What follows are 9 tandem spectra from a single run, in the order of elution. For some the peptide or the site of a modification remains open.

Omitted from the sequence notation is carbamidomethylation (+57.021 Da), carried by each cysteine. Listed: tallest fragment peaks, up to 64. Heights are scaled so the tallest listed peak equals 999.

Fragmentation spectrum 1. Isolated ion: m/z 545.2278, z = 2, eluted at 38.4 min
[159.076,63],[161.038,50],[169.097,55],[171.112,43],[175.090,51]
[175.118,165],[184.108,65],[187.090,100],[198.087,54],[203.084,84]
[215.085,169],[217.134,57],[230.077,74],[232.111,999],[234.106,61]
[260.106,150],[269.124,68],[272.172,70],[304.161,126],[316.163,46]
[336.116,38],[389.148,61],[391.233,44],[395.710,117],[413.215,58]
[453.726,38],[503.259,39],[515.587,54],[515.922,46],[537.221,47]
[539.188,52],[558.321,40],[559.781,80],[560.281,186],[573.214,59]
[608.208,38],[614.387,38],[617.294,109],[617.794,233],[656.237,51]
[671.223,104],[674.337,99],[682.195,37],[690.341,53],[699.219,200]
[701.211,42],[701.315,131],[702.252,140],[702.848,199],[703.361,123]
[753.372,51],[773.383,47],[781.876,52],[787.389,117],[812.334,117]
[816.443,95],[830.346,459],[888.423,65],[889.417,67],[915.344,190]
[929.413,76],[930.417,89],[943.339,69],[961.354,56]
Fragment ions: no ion series assigned
Potential peptides: no confident match

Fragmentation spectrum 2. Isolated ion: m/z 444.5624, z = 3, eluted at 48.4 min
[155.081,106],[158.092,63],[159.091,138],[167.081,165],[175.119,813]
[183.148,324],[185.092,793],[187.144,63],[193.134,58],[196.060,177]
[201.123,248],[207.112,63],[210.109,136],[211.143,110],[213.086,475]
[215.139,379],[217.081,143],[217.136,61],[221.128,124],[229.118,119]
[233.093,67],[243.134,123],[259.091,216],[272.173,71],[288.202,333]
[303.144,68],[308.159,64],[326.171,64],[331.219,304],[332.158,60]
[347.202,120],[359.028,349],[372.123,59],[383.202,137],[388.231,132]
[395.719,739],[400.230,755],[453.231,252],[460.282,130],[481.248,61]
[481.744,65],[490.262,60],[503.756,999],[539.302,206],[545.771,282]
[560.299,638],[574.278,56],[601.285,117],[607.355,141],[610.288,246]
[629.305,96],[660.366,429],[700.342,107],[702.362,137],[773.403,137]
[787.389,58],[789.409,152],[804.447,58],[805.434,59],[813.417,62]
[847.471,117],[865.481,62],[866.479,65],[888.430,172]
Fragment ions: no ion series assigned
Potential peptides: no peptide assigned

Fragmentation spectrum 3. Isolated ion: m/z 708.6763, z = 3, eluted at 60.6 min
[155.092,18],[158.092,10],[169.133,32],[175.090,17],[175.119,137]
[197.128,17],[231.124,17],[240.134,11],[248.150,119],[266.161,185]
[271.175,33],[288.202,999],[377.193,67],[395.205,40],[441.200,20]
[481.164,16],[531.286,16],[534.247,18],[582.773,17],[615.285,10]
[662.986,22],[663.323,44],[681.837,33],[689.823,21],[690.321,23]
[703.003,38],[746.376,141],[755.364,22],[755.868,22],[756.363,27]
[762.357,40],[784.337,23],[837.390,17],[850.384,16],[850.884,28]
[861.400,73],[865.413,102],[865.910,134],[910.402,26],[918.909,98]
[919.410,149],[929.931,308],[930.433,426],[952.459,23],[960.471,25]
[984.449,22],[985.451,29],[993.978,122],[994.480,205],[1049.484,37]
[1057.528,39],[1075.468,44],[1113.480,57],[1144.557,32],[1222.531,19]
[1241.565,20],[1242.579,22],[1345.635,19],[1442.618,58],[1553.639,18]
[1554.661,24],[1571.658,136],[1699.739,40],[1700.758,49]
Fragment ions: no ion series assigned
Potential peptides: unknown

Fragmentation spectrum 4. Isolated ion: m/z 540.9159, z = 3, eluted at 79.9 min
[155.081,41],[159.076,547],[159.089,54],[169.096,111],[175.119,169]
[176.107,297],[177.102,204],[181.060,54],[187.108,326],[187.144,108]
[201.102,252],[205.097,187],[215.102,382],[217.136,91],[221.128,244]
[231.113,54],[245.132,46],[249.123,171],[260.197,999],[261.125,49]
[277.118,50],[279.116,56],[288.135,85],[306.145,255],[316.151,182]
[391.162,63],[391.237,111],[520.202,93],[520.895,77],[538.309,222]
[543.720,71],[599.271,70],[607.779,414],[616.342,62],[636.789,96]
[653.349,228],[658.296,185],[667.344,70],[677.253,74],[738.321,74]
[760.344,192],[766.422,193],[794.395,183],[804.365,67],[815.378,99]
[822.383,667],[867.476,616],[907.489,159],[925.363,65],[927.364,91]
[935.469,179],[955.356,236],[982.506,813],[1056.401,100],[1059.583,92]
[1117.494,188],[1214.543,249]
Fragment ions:
| m/z | ion |
|---|---|
| 260.197 | y_2 |
| 391.237 | y_3 |
| 538.309 | y_4 |
| 667.344 | y_5 |
| 1117.494 | y_9 |
| 1214.543 | y_10 |
| 607.779 | y_10²⁺ |
| 658.296 | y_11²⁺ |
| 760.344 | y_13²⁺ |
| 159.076 | b_2 |
| 306.145 | b_3 |
| 599.271 | y_10-NH3²⁺ |
| 288.135 | b_3-H2O |
| 391.162 | NEF internal |
| 677.253 | PGQE[Cation:Na]NE internal |
Potential peptides:
1) TGFTPGQENEFMIK with a sodium ion in place of a proton (+21.982 Da); the site is not settled: 90%

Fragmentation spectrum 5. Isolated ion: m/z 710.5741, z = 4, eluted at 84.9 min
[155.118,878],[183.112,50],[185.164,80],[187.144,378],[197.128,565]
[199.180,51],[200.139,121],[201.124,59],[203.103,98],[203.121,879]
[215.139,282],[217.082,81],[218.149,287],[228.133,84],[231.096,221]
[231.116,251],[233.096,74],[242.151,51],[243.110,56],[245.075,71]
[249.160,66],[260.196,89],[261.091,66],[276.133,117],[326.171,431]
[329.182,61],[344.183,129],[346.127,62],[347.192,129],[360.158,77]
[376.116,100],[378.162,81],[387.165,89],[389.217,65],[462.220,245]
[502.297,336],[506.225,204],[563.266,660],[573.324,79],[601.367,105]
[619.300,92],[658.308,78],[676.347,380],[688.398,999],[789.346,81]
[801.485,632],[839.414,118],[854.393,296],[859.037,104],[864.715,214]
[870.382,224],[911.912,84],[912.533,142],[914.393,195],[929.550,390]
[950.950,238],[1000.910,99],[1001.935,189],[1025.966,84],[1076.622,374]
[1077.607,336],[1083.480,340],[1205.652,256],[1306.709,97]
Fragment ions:
| m/z | ion |
|---|---|
| 218.149 | y_2 |
| 347.192 | y_3 |
| 563.266 | y_5 |
| 676.347 | y_6 |
| 839.414 | y_7 |
| 854.393 | y_14²⁺ |
| 911.912 | y_15²⁺ |
| 1025.966 | y_17²⁺ |
| 231.116 | b_2 |
| 360.158 | b_3 |
| 200.139 | y_2-H2O |
| 201.124 | y_2-NH3 |
| 329.182 | y_3-H2O |
| 203.121 | a_2 |
| 376.116 | MED internal |
Potential peptides:
1) VMEDAKNVEN[Deamidated]DRYAFSEYISEEAK with an M+1 precursor: 75%
2) VMEDAKN[Deamidated]VENDRYAFSEYISEEAK with an M+1 precursor: 15%

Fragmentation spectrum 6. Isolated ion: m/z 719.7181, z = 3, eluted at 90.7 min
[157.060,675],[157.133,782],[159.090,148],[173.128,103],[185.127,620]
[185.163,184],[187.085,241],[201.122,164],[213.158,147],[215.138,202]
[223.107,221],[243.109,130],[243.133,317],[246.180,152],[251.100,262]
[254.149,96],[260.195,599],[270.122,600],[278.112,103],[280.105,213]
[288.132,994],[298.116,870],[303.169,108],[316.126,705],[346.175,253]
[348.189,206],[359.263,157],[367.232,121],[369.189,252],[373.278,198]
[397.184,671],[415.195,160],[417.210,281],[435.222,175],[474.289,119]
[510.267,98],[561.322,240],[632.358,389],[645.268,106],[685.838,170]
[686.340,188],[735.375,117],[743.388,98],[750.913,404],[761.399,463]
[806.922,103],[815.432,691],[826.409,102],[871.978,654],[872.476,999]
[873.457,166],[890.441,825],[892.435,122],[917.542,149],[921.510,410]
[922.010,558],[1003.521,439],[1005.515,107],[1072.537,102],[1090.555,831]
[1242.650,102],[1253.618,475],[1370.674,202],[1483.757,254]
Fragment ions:
| m/z | ion |
|---|---|
| 260.195 | y_2 |
| 373.278 | y_3 |
| 917.542 | y_8 |
| 750.913 | y_13²⁺ |
| 815.432 | y_14²⁺ |
| 871.978 | y_15²⁺ |
| 921.510 | y_16²⁺ |
| 316.126 | b_2 |
| 415.195 | b_3 |
| 806.922 | y_14-NH3²⁺ |
| 298.116 | b_2-H2O |
| 397.184 | b_3-H2O |
| 510.267 | b_4-H2O |
| 288.132 | a_2 |
| 159.090 | imm. W |
| 872.476 | y_15²⁺ M+1 |
| 922.010 | y_16²⁺ M+1 |
Potential peptides:
1) EWVLENQANRPVYNALLK: 90%
Modified residues: none | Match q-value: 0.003 | Order not shown by the fragments: E1-W2, N6-R10, P11-A15, L17-K18

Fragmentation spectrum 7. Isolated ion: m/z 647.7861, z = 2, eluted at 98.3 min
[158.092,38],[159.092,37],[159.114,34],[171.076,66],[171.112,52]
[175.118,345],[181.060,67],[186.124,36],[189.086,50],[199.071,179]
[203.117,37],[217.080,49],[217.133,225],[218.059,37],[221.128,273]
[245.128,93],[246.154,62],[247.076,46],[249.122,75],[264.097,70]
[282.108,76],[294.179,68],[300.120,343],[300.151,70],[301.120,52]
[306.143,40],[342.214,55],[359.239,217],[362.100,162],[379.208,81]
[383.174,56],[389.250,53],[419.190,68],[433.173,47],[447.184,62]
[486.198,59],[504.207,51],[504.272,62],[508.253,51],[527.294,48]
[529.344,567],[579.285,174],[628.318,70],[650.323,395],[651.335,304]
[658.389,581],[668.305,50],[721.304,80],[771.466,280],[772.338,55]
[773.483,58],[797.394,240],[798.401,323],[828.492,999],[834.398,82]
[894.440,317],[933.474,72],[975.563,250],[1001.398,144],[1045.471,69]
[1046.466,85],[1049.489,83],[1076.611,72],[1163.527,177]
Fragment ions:
| m/z | ion |
|---|---|
| 294.179 | y_2 |
| 721.304 | y_5 |
| 834.398 | y_6 |
| 933.474 | y_7 |
| 1163.527 | y_9 |
| 247.076 | b_2 |
| 362.100 | b_3 |
| 1001.398 | b_8 |
Potential peptides:
1) MDDVIFEEFK, carrying a sodium ion in place of a proton (+21.982 Da) at an undetermined site: 40%

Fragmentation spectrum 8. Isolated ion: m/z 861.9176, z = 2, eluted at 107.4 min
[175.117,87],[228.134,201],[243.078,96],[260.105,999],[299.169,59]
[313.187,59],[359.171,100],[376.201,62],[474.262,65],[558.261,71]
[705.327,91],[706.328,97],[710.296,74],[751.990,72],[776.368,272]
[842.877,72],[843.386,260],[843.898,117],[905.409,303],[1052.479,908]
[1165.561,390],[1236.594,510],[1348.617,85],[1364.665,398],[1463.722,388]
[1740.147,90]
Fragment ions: no ion series assigned
Potential peptides: unknown

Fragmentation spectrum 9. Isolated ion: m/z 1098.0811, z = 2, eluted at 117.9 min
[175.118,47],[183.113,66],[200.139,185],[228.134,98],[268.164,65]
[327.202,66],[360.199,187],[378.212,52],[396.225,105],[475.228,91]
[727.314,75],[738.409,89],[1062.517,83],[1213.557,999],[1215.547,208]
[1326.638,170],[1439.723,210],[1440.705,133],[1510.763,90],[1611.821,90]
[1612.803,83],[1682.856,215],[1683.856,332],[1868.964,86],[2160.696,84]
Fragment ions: no ion series assigned
Potential peptides: no confident match

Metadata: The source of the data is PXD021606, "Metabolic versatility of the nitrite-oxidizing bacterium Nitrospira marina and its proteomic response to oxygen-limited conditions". The sample analysed here came from Nitrospira marina Nb-295. The sample: strain: Nb-295; material: cells. The digestion used trypsin. Analysis was carried out on Q Exactive.